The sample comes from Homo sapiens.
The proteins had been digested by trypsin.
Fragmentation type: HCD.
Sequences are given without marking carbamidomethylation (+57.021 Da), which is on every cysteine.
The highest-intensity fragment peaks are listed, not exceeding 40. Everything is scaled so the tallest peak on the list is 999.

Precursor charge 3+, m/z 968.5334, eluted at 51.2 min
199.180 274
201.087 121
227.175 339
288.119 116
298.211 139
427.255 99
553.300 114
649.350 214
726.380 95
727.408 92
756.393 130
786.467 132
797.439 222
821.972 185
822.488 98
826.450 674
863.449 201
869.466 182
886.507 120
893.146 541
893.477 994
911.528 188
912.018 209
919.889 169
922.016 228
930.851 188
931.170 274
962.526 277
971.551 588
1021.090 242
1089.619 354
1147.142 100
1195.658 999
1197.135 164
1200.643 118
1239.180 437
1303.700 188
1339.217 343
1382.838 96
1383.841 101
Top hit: LLAESPN(+0.98)HVVAEAVIQRPNIPHLQTR, fairly high, 90%
Mods: deamidation on N7
Share of listed intensity explained: 69%
Bond coverage: 12 of 25
Protein: Prolyl 4-hydroxylase subunit alpha-3 (P4HA3, Q7Z4N8)
Neutral mass: 2902.578 Da
Order not fixed by the main ion series: V14-R26
Ions assigned: 199.180 a2, 201.087 int AE, 227.175 b2, 288.119 int AES, 298.211 b3, 427.255 b4, 726.380 b7, 786.467 y13²⁺, 821.972 y14²⁺, 869.466 y23³⁺, 886.507 y15²⁺, 893.146 y24³⁺, 893.477 y24³⁺+i, 922.016 y16²⁺, 962.526 precursor-H2O³⁺, 971.551 y17²⁺, 1021.090 y18²⁺, 1089.619 y19²⁺, 1147.142 y20²⁺, 1195.658 y21²⁺, 1239.180 y22²⁺, 1303.700 y23²⁺, 1339.217 y24²⁺